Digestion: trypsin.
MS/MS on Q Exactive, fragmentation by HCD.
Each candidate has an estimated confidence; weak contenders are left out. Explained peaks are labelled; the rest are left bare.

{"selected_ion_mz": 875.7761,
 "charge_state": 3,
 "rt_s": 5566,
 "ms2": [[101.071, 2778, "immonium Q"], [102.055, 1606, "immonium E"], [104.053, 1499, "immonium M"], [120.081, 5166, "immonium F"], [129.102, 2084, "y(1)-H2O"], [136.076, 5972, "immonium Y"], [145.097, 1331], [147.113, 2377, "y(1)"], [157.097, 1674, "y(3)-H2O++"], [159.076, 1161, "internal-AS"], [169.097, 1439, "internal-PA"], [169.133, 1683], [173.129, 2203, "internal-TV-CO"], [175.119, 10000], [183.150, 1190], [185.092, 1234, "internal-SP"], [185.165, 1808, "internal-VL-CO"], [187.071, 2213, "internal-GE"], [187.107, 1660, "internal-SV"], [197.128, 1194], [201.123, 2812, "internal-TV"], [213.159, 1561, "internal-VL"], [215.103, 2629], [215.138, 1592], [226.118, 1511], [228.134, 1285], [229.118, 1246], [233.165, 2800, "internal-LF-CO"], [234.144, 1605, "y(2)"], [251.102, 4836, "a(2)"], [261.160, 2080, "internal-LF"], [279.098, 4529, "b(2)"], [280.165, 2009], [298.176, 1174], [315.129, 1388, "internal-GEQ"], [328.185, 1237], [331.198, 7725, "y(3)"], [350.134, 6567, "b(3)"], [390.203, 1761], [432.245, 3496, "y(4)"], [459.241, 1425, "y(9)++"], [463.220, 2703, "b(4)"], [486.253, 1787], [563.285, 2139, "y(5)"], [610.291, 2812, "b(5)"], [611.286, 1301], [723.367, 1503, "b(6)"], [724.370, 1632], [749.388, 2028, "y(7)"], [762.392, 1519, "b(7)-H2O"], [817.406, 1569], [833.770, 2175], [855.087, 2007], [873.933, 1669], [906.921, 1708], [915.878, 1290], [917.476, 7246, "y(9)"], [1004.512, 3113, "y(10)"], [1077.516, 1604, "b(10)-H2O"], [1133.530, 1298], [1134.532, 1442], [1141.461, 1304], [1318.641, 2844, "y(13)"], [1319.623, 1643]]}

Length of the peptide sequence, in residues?
Residues: 25.

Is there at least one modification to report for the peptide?
Yes, record deamidation on N1.

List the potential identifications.
#1 N(deam)YALFIGDTVLVGEQSPASVMTPSK - very high